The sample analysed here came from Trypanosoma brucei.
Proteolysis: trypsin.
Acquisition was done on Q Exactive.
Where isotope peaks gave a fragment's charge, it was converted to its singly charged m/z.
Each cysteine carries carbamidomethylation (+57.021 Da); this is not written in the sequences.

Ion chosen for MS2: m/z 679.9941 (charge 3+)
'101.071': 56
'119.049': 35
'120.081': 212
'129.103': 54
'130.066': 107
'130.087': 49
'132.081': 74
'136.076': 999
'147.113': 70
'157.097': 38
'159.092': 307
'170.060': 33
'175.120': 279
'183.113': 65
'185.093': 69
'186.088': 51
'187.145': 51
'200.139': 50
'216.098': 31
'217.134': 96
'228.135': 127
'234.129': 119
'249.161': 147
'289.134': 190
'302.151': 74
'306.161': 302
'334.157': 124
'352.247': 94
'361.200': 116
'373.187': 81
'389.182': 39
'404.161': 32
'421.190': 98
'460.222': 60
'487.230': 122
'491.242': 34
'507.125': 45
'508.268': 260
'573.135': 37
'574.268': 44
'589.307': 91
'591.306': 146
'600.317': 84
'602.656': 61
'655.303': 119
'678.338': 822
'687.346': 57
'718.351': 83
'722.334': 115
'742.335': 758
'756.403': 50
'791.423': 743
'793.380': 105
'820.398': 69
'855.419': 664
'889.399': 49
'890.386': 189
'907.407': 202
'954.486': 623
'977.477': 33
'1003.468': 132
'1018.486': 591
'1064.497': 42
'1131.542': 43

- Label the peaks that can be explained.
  [(175.120, "y1"), (361.200, "y2"), (508.268, "y3"), (655.303, "y4"), (742.335, "y5"), (855.419, "y6"), (1018.486, "y7"), (687.346, "y11++"), (334.157, "b2"), (421.190, "b3"), (722.334, "b6"), (793.380, "b7"), (907.407, "b8"), (491.242, "y3-NH3"), (591.306, "y4-CH4SO"), (791.423, "y6-CH4SO"), (954.486, "y7-CH4SO"), (678.338, "y11-H2O++"), (889.399, "b8-H2O"), (890.386, "b8-NH3"), (1003.468, "b9-NH3"), (306.161, "a2"), (157.097, "int(SP-CO)"), (185.093, "int(SP)"), (186.088, "int(AN)"), (200.139, "int(NL-CO)"), (228.135, "int(NL)"), (302.151, "int(PFG)"), (373.187, "int(PFGA)"), (389.182, "int(SPFG)"), (487.230, "int(PFGAN)"), (600.317, "int(PFGANL)"), (120.081, "imm F"), (136.076, "imm Y"), (159.092, "imm W")]

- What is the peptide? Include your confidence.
  - WFSPFGANLYLSM(ox)FWR: 0.99

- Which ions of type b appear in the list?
  b2, b3, b6, b7 and b8.

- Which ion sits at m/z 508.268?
  m/z 508.268 is labelled y3, which refers to the last 3 residues (FWR), charge 1+.

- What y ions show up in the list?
  y1, y2, y3, y4, y5, y6, y7 and y11.